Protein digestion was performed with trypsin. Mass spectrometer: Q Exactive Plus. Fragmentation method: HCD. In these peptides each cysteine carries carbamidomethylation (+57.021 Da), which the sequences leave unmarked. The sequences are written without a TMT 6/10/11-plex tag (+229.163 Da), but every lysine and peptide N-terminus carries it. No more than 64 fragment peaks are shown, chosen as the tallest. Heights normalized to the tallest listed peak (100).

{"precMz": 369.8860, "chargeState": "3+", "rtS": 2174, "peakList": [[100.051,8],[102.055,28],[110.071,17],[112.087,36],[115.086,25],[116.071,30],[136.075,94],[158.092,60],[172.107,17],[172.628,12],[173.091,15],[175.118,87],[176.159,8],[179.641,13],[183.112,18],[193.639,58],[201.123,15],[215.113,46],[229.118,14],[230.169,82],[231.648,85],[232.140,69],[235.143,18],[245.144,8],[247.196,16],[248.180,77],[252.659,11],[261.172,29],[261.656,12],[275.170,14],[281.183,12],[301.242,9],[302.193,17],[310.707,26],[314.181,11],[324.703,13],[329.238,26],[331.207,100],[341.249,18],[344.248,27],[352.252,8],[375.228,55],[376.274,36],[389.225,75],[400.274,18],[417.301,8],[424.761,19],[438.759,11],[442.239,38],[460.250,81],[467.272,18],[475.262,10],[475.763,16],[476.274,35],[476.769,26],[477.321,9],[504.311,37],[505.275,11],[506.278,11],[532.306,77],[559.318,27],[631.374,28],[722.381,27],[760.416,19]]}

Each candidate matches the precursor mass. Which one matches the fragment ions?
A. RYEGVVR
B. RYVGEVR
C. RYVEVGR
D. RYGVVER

C = RYVEVGR.

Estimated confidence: near certain, 99%
Fragment assignments:
- 102.06: imm E
- 112.09: imm R-NH3
- 136.08: imm Y
- 158.09: y1-NH3+
- 175.12: y1+
- 193.64: b1++
- 201.12: internal-VE-CO
- 215.11: y2-NH3+
- 229.12: internal-VE
- 230.17: whole tag
- 232.14: y2+
- 275.17: b2++
- 314.18: y3-NH3+
- 324.70: b3++
- 331.21: y3+
- 389.23: b4++
- 438.76: b5++
- 442.24: y4-H2O+
- 460.25: y4+
- 467.27: b6++
- 532.31: b2-NH3+
- 559.32: y5+
- 631.37: b3-NH3+
- 722.38: y6+
- 760.42: b4-NH3+